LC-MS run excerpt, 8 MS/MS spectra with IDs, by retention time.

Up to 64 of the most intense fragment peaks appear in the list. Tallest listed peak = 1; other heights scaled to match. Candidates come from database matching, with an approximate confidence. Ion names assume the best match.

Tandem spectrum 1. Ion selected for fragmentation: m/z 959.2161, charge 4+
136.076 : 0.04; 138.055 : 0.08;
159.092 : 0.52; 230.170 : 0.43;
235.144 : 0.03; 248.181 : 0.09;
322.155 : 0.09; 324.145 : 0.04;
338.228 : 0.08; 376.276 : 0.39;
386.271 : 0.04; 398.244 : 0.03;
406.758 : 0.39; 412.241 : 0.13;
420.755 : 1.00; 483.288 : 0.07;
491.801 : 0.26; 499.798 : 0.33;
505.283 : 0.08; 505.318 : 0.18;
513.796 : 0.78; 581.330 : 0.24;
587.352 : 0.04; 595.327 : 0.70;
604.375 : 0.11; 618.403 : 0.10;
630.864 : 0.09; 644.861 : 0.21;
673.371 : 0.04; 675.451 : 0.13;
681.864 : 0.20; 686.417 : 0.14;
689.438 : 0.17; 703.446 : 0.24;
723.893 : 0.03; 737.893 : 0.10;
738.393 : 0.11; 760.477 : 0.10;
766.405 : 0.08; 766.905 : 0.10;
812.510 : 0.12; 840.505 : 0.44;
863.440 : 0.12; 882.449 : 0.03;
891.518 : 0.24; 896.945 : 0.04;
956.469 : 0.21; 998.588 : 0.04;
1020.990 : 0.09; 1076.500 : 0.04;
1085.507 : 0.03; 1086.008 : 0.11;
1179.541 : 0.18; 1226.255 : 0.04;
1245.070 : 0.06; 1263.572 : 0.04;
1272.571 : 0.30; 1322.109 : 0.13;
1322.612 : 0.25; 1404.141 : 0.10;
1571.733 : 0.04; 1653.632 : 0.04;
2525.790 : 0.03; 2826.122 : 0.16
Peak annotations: [(136.076, "Imm-Y"), (159.092, "Imm-W"), (230.170, "intact tag"), (324.145, "internal HW"), (376.276, "y1"), (386.271, "b1"), (412.241, "b5-NH3++"), (420.755, "b5++"), (505.283, "b6-NH3++"), (505.318, "y2"), (513.796, "b6++"), (587.352, "b3-NH3"), (595.327, "b7++"), (604.375, "b3"), (618.403, "y3"), (644.861, "b8++"), (673.371, "b9++"), (675.451, "a4"), (681.864, "y10++"), (686.417, "b4-NH3"), (689.438, "y4"), (703.446, "b4"), (737.893, "b10++"), (738.393, "b10++ iso1"), (760.477, "y5"), (766.405, "b11++"), (766.905, "b11++ iso1"), (812.510, "a5"), (840.505, "b5"), (863.440, "y13++"), (891.518, "y6"), (956.469, "y15++"), (1020.990, "y16++"), (1076.500, "y17-H2O++"), (1085.507, "y17++"), (1086.008, "y17++ iso1"), (1179.541, "y19++"), (1263.572, "y21-H2O++"), (1272.571, "y21++"), (1322.109, "y22++"), (1322.612, "y22++ iso1")]
What it could be:
1) [+229.1629]-RAFVHWYVGEGMEEGEFSEAREDMAALEK[+229.1629] with an M+2 precursor [firm, 99%]
Formula: C164[13C]8H257N41[15N]2O52S2
Cleavages seen: 21 of 28
Observed mass: 3832.835 Da (M+2 peak)

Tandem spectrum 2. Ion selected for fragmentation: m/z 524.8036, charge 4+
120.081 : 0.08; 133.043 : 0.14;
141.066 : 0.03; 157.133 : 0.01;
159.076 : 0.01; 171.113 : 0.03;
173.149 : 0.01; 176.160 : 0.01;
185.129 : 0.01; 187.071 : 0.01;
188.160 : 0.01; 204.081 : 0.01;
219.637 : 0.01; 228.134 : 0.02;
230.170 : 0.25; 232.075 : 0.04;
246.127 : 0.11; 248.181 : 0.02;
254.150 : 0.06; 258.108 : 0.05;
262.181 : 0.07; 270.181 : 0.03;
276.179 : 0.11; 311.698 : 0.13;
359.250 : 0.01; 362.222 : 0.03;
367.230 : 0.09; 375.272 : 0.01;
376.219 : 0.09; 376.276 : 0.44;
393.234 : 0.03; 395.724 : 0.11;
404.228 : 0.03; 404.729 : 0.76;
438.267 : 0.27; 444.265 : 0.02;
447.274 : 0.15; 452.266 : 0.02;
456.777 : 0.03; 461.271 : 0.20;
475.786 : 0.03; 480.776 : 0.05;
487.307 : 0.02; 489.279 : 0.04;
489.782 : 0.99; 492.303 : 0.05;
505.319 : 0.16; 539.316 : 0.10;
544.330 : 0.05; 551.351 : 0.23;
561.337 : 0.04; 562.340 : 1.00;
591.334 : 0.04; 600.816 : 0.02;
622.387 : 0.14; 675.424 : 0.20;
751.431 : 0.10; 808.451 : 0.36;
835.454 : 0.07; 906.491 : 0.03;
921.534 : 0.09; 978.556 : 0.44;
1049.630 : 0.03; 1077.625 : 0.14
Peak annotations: [(133.043, "Imm-C(cam)"), (157.133, "internal AL-CO"), (159.076, "internal EG-CO"), (171.113, "internal GL"), (185.129, "internal AL"), (187.071, "internal EG"), (204.081, "internal AC[+57.0215]-CO"), (219.637, "b2++"), (228.134, "internal GLG"), (230.170, "intact tag"), (232.075, "internal AC[+57.0215]"), (258.108, "internal AEG"), (270.181, "internal LGV"), (276.179, "b3++"), (311.698, "b4++"), (359.250, "y1-NH3"), (367.230, "b1"), (376.219, "b5++"), (376.276, "y1"), (395.724, "b6-H2O++"), (404.729, "b6++"), (438.267, "b2"), (452.266, "b7-H2O++"), (461.271, "b7++"), (480.776, "b8-H2O++"), (487.307, "y2-H2O"), (489.782, "b8++"), (505.319, "y2"), (539.316, "b9++"), (544.330, "y3-H2O"), (551.351, "b3"), (562.340, "y3"), (622.387, "b4"), (675.424, "y4"), (751.431, "b5"), (808.451, "b6"), (835.454, "y5"), (906.491, "y6"), (921.534, "b7"), (978.556, "b8"), (1049.630, "a9"), (1077.625, "b9")]
What it could be:
1) [+229.1629]-HALAEGLGVIAC[+57.0215]IGEK[+229.1629] [firm, 99%]
Formula: C87[13C]8H160N22[15N]2O26S
Cleavages seen: 15 of 15
Observed mass: 2095.185 Da
Peptide ends: one end was not made by the enzyme

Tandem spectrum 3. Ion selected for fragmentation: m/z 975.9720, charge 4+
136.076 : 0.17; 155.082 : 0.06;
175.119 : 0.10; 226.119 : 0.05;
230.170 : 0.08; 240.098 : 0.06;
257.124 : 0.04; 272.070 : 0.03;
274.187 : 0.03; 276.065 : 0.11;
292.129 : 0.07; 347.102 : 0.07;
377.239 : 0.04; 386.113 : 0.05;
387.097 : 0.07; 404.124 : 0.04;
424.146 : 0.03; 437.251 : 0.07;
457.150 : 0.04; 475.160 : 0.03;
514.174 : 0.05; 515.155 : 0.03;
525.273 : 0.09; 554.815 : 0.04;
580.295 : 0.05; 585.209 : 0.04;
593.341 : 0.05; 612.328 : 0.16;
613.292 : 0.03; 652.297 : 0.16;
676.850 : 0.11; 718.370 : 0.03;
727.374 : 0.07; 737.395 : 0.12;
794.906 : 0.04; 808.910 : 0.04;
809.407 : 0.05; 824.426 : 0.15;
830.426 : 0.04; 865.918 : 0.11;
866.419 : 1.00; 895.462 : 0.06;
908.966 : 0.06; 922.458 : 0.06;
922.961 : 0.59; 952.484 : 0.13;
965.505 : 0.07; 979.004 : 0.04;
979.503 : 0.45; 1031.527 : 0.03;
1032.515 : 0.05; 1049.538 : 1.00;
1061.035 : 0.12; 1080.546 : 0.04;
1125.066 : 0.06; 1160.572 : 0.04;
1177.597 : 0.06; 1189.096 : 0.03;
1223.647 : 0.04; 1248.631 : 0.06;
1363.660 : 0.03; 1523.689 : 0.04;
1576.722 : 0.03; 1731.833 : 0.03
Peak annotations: [(136.076, "Imm-Y"), (155.082, "internal PG"), (175.119, "y1"), (226.119, "internal QP"), (230.170, "intact tag"), (257.124, "internal QQ"), (274.187, "y2"), (276.065, "internal C[+57.0215]D"), (292.129, "internal YQ"), (347.102, "internal C[+57.0215]DA"), (377.239, "b1"), (404.124, "internal QC[+57.0215]D"), (437.251, "y3"), (475.160, "internal QC[+57.0215]DA"), (525.273, "y11++"), (554.815, "b5++"), (580.295, "y12-H2O++"), (593.341, "y5"), (612.328, "b6++"), (652.297, "b3"), (676.850, "b7++"), (718.370, "b8-H2O++"), (727.374, "b8++"), (737.395, "y7"), (808.910, "b9++"), (809.407, "b9++ iso1"), (824.426, "y8"), (866.419, "b10++"), (895.462, "y9"), (922.961, "b11++"), (952.484, "y10"), (979.503, "b12++"), (1031.527, "y11-H2O"), (1032.515, "y11-NH3"), (1049.538, "y11"), (1061.035, "b13++"), (1125.066, "b14++"), (1160.572, "y12-NH3"), (1177.597, "y12"), (1189.096, "b15++"), (1223.647, "b6"), (1248.631, "y13"), (1363.660, "y14"), (1523.689, "y15"), (1731.833, "b10")]
What it could be:
1) [+229.1629]-FC[+57.0215]DVK[+229.1629]DETYDLLYQQC[+57.0215]DAQPGASGSGVYVR with an M+1 precursor [firm, 99%]
Formula: C164[13C]8H261N41[15N]2O56S2
Cleavages seen: 25 of 29
Observed mass: 3899.859 Da (M+1 peak)

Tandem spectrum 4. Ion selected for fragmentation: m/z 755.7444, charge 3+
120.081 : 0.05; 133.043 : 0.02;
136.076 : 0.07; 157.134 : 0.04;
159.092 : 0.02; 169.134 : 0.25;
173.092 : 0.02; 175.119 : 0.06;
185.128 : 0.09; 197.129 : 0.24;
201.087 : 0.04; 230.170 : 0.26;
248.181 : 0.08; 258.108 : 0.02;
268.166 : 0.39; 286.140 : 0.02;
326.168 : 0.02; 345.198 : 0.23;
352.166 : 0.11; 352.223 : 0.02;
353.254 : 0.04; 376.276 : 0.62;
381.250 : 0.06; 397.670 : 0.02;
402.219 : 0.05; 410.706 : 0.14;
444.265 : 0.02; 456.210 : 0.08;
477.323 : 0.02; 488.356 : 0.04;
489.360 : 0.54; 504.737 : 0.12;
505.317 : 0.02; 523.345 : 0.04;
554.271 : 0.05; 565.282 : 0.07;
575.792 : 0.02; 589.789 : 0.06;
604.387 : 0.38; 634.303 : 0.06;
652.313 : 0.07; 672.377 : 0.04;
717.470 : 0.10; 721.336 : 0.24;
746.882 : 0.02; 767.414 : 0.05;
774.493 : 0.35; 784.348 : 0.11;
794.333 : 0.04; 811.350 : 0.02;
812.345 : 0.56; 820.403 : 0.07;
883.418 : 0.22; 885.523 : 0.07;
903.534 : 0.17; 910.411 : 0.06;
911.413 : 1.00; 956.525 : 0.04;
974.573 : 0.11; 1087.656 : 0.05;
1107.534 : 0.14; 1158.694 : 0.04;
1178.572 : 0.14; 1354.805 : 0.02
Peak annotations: [(133.043, "Imm-C(cam)"), (136.076, "Imm-Y"), (157.134, "internal AL-CO"), (169.134, "internal VP-CO"), (173.092, "internal AE-CO"), (185.128, "internal AL"), (197.129, "internal VP"), (201.087, "internal AE"), (230.170, "intact tag"), (258.108, "internal AEG"), (268.166, "internal PVA"), (286.140, "internal GLD"), (345.198, "b1"), (376.276, "y1"), (381.250, "internal PVAL"), (402.219, "b2"), (489.360, "y2"), (565.282, "b3"), (604.387, "y3"), (634.303, "b4-H2O"), (652.313, "b4"), (717.470, "y4"), (774.493, "y5"), (784.348, "a5"), (794.333, "b5-H2O"), (812.345, "b5"), (883.418, "a6"), (885.523, "y6-H2O"), (903.534, "y6"), (911.413, "b6"), (974.573, "y7"), (1087.656, "y8"), (1107.534, "b8"), (1158.694, "y9"), (1178.572, "b9"), (1354.805, "y11")]
What it could be:
1) [+229.1629]-N[+0.9840]GYSC[+57.0215]VPVALAEGLDIK[+229.1629] [firm, 99%]
Formula: C95[13C]8H167N21[15N]2O31S
Cleavages seen: 15 of 16
Observed mass: 2264.211 Da

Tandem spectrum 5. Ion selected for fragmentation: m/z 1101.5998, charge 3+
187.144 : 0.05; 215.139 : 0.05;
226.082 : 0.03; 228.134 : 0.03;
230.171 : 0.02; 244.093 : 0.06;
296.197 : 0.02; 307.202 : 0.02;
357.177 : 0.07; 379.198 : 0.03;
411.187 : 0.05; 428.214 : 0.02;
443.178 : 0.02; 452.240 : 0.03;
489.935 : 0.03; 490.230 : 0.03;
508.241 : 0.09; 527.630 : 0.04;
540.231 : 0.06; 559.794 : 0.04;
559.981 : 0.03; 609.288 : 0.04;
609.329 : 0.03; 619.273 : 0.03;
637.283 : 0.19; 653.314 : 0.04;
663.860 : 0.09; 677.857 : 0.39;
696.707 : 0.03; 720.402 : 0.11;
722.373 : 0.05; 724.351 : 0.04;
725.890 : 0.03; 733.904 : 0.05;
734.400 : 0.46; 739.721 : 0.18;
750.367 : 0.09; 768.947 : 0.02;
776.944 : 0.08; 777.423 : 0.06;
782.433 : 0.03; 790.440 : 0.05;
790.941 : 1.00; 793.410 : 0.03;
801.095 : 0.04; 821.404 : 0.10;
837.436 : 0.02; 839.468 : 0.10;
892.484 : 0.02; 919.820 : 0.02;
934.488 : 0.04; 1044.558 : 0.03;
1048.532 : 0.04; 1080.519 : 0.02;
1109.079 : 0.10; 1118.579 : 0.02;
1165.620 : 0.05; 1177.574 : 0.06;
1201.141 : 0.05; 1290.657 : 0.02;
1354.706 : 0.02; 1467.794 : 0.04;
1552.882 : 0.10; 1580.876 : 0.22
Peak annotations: [(215.139, "y2-H2O"), (226.082, "internal NE-H2O"), (228.134, "internal LN"), (230.171, "intact tag"), (244.093, "internal NE"), (357.177, "internal LNE"), (379.198, "internal PPPS"), (411.187, "internal PPSE"), (428.214, "internal ALNE"), (443.178, "internal PSEE"), (508.241, "internal PPPSE"), (540.231, "internal PPSEE"), (559.794, "b8++"), (609.329, "b9++"), (637.283, "internal PPPSEE"), (653.314, "internal PPSEEL"), (677.857, "b10++"), (725.890, "b11-NH3++"), (734.400, "b11++"), (782.433, "b12-NH3++"), (790.941, "b12++"), (839.468, "b13++"), (892.484, "b6"), (1044.558, "b17++"), (1109.079, "b18++"), (1118.579, "b8"), (1165.620, "b19++"), (1201.141, "b20++"), (1354.706, "b10"), (1467.794, "b11"), (1552.882, "a12"), (1580.876, "b12")]
What it could be:
1) [+229.1629]-SGNTFRPEVHLLPPPSEELALNELVTLT [good, 90%]
Formula: C146[13C]4H241N36[15N]O46
Cleavages seen: 11 of 27
Observed mass: 3301.778 Da
Peptide ends: one end was not made by the enzyme

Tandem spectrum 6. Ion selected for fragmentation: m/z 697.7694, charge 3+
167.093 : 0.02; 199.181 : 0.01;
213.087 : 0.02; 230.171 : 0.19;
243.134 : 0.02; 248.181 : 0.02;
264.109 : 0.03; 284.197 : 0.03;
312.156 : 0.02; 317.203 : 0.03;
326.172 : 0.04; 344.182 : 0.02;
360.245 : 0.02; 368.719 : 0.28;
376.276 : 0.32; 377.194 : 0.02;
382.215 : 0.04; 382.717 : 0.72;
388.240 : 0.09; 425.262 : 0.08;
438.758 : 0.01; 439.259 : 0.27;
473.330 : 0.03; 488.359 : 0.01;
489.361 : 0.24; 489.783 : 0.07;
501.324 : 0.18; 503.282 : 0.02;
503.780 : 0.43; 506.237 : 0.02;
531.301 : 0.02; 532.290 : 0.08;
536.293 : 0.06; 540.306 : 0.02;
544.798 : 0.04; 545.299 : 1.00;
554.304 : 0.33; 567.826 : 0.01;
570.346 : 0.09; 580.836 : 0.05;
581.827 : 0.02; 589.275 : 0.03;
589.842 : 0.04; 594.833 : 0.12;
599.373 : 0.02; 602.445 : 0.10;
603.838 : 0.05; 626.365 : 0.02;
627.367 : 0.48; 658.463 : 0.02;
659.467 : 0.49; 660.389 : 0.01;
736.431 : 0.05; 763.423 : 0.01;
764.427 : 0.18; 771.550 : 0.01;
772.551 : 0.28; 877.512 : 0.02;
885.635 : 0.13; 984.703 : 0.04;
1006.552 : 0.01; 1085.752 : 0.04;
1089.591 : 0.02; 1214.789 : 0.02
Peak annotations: [(230.171, "intact tag"), (243.134, "internal LE"), (264.109, "internal S[-18.0106]GH"), (284.197, "internal ILG"), (317.203, "b1"), (326.172, "internal LET-H2O"), (344.182, "internal LET"), (360.245, "a2"), (376.276, "y1"), (377.194, "internal LS[-18.0106]GH"), (382.717, "b6++"), (388.240, "b2"), (439.259, "b7++"), (473.330, "a3"), (489.361, "y2"), (501.324, "b3"), (503.780, "b8++"), (545.299, "b9-H2O++"), (554.304, "b9++"), (570.346, "b4"), (594.833, "b10-H2O++"), (599.373, "a5"), (602.445, "y3"), (603.838, "b10++"), (627.367, "b5"), (659.467, "y4"), (736.431, "b13-H2O++"), (764.427, "b6"), (772.551, "y5"), (877.512, "b7"), (885.635, "y6"), (984.703, "y7"), (1006.552, "b8"), (1085.752, "y8"), (1089.591, "b9-H2O"), (1214.789, "y9")]
What it could be:
1) [+229.1629]-SALS[-18.0106]GHLETVILGLLK[+229.1629] [good, 90%]
Formula: C91[13C]8H169N21[15N]2O25
Cleavages seen: 15 of 15
Observed mass: 2090.286 Da

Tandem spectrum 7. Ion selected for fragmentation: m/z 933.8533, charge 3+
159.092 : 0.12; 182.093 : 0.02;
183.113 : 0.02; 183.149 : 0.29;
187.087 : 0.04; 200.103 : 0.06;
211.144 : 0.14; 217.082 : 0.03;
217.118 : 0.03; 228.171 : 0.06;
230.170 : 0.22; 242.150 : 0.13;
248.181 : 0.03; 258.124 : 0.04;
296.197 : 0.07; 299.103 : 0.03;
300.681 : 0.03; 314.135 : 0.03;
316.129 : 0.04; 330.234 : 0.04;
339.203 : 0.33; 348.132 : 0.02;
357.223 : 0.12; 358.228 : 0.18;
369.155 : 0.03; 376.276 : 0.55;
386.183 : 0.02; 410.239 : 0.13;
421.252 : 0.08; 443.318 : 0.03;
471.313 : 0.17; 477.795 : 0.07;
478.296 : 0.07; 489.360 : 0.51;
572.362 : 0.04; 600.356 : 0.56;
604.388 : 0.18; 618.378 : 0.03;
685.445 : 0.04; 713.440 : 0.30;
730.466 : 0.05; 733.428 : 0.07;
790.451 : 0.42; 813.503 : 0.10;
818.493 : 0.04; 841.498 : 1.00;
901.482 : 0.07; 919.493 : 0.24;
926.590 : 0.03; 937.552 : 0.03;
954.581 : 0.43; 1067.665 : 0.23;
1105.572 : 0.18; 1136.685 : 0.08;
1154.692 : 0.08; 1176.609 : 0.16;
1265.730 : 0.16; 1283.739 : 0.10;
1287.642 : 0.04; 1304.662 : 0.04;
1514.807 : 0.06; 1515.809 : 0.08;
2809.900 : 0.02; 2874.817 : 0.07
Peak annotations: [(159.092, "Imm-W"), (183.149, "internal PI-CO"), (200.103, "internal QA"), (211.144, "internal PI"), (217.082, "internal SE"), (230.170, "intact tag"), (242.150, "internal LQ"), (258.124, "internal AW"), (314.135, "internal SEP"), (316.129, "internal WE"), (330.234, "a1"), (339.203, "internal PIQ"), (358.228, "b1"), (376.276, "y1"), (386.183, "internal QAW"), (410.239, "internal PIQA"), (443.318, "a2"), (471.313, "b2"), (489.360, "y2"), (572.362, "a3"), (600.356, "b3"), (604.388, "y3"), (685.445, "a4"), (713.440, "b4"), (733.428, "y4"), (790.451, "y5"), (813.503, "a5"), (841.498, "b5"), (901.482, "y6-H2O"), (919.493, "y6"), (926.590, "a6"), (937.552, "b6-NH3"), (954.581, "b6"), (1067.665, "b7"), (1105.572, "y7"), (1136.685, "b8-H2O"), (1154.692, "b8"), (1176.609, "y8"), (1265.730, "b9-H2O"), (1283.739, "b9"), (1287.642, "y9-NH3"), (1304.662, "y9"), (1514.807, "y11"), (1515.809, "y11 iso1")]
What it could be:
1) [+229.1629]-QLELQILSEPIQAWEGEDIK[+229.1629] with an M+2 precursor [firm, 99%]
Formula: C121[13C]8H207N27[15N]2O39
Cleavages seen: 18 of 19
Observed mass: 2798.538 Da (M+2 peak)

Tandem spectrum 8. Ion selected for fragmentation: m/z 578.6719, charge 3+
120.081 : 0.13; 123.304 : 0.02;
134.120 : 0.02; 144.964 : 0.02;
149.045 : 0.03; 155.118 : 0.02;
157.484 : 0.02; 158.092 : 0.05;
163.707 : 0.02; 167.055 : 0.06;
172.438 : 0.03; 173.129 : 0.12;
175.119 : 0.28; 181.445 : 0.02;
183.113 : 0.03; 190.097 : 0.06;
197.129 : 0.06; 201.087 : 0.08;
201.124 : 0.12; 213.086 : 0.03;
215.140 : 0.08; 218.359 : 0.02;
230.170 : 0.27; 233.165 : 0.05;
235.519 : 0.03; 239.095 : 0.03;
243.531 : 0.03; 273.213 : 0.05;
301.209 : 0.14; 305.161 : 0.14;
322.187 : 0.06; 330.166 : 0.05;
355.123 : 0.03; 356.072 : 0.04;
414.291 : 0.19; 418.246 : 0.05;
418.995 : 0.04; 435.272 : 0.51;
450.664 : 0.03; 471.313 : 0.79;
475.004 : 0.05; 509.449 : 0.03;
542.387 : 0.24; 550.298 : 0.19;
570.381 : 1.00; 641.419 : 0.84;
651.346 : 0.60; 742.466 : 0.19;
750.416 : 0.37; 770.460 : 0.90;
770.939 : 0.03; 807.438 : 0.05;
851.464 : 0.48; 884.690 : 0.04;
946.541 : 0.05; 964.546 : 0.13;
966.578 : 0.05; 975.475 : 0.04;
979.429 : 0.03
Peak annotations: [(120.081, "Imm-F"), (158.092, "y1-NH3"), (173.129, "internal TV-CO"), (175.119, "y1"), (183.113, "internal TV-H2O"), (197.129, "internal LT-H2O"), (201.087, "internal AE"), (201.124, "internal TV"), (215.140, "internal LT"), (230.170, "intact tag"), (273.213, "a1"), (301.209, "b1"), (305.161, "y2-NH3"), (322.187, "y2"), (330.166, "internal TDL"), (414.291, "b2"), (418.246, "y3-NH3"), (435.272, "y3"), (471.313, "b3"), (542.387, "a4"), (550.298, "y4"), (570.381, "b4"), (641.419, "b5"), (651.346, "y5"), (742.466, "a6"), (750.416, "y6"), (770.460, "b6"), (851.464, "y7"), (946.541, "y8-H2O"), (964.546, "y8"), (966.578, "b8-H2O")]
What it could be:
1) [+229.1629]-ALGVAELTVTDLFR [firm, 99%]
Formula: C76[13C]4H133N18[15N]O23
Cleavages seen: 13 of 13
Observed mass: 1732.994 Da
Peptide ends: one end was not made by the enzyme

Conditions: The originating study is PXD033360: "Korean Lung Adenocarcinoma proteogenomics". The analysed material came from Homo sapiens. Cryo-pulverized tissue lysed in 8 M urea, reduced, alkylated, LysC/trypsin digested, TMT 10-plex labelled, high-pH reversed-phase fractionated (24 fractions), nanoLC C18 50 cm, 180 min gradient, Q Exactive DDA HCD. Sample conditions: material: lung tissue; clinical group: never-smoker lung adenocarcinoma without EGFR or ALK alteration; extract: tryptic peptides, high-pH reversed-phase fraction, global proteome; fraction: 13. The enzyme used for digestion was trypsin. Instrument: Q Exactive; fragmentation: HCD.